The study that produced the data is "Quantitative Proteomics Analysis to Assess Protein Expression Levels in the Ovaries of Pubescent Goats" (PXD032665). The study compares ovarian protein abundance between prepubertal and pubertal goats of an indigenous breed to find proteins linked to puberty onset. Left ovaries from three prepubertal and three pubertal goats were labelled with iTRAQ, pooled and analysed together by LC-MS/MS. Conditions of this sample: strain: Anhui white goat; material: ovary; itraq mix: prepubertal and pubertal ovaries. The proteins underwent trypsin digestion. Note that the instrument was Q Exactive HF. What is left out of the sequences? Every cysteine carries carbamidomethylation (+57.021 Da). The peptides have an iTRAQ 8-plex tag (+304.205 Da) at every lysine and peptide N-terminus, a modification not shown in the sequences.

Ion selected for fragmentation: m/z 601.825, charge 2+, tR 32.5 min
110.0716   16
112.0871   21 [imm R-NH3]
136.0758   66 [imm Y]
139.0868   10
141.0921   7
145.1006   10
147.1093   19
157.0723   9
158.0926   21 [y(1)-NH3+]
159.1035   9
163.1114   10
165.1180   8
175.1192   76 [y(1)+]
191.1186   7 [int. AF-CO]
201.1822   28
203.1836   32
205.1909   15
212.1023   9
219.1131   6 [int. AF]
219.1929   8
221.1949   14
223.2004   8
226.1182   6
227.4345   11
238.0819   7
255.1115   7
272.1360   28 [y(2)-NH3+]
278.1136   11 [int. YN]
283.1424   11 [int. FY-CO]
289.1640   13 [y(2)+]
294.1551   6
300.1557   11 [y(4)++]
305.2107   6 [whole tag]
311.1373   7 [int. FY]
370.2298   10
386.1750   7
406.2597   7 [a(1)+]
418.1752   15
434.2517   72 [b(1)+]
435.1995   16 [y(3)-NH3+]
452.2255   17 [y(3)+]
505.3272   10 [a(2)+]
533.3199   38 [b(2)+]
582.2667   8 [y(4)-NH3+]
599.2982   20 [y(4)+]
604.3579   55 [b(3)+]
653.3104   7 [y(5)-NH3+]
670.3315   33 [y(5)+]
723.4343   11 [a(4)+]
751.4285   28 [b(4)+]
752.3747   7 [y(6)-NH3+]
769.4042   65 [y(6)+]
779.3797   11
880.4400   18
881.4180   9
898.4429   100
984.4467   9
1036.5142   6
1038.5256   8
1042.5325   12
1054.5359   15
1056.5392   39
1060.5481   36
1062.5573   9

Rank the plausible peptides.
EVAFYNR
How sure: firm

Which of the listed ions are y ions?
y1, y2, y3, y4, y5 and y6.

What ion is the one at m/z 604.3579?
The ion b(3)+ gives the peak at m/z 604.3579; it corresponds to the first 3 residues (EVA), charge 1+.

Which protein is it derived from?
Cytoplasmic tRNA 2-thiolation protein 2 (CTU2, A0A8C2RTD0), residues 444 to 450.

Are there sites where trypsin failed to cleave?
No missed cleavages.